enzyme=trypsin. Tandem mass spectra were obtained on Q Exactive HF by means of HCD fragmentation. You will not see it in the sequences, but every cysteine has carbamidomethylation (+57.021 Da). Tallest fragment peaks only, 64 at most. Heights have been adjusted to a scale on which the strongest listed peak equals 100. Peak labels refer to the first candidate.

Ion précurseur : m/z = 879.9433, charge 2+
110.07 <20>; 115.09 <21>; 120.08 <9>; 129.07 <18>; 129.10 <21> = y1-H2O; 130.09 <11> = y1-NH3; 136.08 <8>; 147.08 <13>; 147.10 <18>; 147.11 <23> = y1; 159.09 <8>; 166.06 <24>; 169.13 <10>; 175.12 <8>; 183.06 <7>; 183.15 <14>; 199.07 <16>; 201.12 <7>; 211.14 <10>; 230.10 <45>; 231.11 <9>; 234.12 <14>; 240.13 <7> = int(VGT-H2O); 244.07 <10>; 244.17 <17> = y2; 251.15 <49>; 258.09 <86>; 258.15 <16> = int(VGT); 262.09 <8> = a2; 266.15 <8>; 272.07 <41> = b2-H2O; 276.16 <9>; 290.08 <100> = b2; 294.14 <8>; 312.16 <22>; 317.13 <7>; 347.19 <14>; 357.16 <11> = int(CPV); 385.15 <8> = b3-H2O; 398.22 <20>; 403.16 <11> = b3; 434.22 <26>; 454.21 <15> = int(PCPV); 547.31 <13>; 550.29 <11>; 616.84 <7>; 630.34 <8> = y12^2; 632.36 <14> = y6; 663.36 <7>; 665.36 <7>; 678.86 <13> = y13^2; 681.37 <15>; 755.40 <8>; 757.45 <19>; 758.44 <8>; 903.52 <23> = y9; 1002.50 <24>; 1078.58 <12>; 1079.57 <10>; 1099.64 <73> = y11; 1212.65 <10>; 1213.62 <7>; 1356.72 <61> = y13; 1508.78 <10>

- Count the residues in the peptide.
  The peptide is 16 residues long.

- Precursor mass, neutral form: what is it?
  Neutral mass: 1757.872 Da; formula: (m/z − 1.00728) × 2.

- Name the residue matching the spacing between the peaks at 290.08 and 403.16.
  gap=113.08; residue=leucine or isoleucine (L/I); residue mass=113.08

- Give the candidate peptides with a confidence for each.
  1. ECIPCPVGTITVSTPK (prob. 99%)

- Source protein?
  Tyrosine-protein kinase ephrin type A/B receptor-like domain-containing protein (CHLRE_06g309900v5, A0A2K3DRK8), residues 109 to 124.